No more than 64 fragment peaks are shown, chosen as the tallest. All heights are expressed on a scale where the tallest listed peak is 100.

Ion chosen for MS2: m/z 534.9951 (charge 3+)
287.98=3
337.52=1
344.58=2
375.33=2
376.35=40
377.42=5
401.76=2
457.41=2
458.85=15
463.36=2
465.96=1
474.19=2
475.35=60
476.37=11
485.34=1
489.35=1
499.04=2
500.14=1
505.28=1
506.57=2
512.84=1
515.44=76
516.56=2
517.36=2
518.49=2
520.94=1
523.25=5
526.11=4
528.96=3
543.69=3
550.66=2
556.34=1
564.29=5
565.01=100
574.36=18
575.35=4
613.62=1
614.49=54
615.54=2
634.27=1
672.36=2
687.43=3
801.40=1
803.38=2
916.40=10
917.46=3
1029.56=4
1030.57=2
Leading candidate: [TMT6plex]-VEESELLVVK[TMT6plex]
Probability: 0.99
Close rivals: n/a
Modifications: a TMT 6/10/11-plex tag on the N-terminus and a TMT 6/10/11-plex tag on K10
Formula: C67[13C]8H129N13[15N]2O22
Calculated mass: 1601.9646 Da
Precursor error: -0.7 ppm
Bonds covered: 5 of 9
Protein: Obscurin-like protein 1 (OBSL1, O75147)
Position in protein: 756-765
Stretches of unproven order: V1-E5
Peak identities:
287.98=3 [?]
337.52=1 [?]
344.58=2 [?]
375.33=2 [?]
376.35=40 [y1]
377.42=5 [y1 iso1]
401.76=2 [?]
457.41=2 [?]
458.85=15 [b6^2]
463.36=2 [?]
465.96=1 [?]
474.19=2 [?]
475.35=60 [y2]
476.37=11 [y2 iso1]
485.34=1 [?]
489.35=1 [?]
499.04=2 [?]
500.14=1 [?]
505.28=1 [?]
506.57=2 [?]
512.84=1 [?]
515.44=76 [b7^2]
516.56=2 [?]
517.36=2 [?]
518.49=2 [?]
520.94=1 [?]
523.25=5 [?]
526.11=4 [?]
528.96=3 [p-18^3]
543.69=3 [?]
550.66=2 [?]
556.34=1 [?]
564.29=5 [?]
565.01=100 [b8^2]
574.36=18 [y3]
575.35=4 [y3 iso1]
613.62=1 [?]
614.49=54 [b9^2]
615.54=2 [?]
634.27=1 [?]
672.36=2 [?]
687.43=3 [y4]
801.40=1 [?]
803.38=2 [b5]
916.40=10 [b6]
917.46=3 [b6 iso1]
1029.56=4 [b7]
1030.57=2 [b7 iso1]

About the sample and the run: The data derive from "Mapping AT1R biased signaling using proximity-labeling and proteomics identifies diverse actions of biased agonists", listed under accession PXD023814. Organism of origin: Homo sapiens. The sample: material: cells (streptavidin-enriched proximity-labeled proteins); genotype: doxycycline-inducible AT1R-APEX overexpression; extract: biotin-streptavidin enrichment; method: TMT multiplexed labeling, Orbitrap. The proteins had been digested by trypsin. Spectra were acquired by CID fragmentation. Fragment tolerance: 0.5 m/z.